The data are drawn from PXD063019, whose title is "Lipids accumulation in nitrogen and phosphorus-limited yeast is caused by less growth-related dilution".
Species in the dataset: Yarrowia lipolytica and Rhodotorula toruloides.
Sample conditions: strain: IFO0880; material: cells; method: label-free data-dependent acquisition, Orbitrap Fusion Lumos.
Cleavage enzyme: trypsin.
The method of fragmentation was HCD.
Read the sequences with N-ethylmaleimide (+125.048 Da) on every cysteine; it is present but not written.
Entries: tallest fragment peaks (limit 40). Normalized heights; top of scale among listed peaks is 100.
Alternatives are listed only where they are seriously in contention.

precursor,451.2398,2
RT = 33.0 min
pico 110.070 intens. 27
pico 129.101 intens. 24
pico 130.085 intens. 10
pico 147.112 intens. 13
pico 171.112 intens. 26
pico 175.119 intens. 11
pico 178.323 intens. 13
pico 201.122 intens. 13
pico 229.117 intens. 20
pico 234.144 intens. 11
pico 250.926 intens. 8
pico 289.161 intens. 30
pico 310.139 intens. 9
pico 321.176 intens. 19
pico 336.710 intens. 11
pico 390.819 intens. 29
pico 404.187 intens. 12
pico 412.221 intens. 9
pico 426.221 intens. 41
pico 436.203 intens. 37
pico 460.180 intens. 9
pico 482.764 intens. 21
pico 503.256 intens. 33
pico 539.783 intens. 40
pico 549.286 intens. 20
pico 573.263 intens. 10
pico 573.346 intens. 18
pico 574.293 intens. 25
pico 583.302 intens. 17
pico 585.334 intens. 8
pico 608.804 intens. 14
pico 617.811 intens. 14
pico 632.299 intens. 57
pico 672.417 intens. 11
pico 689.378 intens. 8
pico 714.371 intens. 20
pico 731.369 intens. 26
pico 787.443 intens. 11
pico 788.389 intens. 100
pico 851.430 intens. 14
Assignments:
y1	175.12
y2	289.16
y3	404.19
y4	503.26
y5	632.30
y6	731.37
y7	788.39
b2	171.11
Peptide call: IGVEVDNR 0.99
Chemical formula: C37H64N12O14
Matched intensity: 35%
Bonds covered: 7 of 7
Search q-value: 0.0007
Residues the ladder does not order: none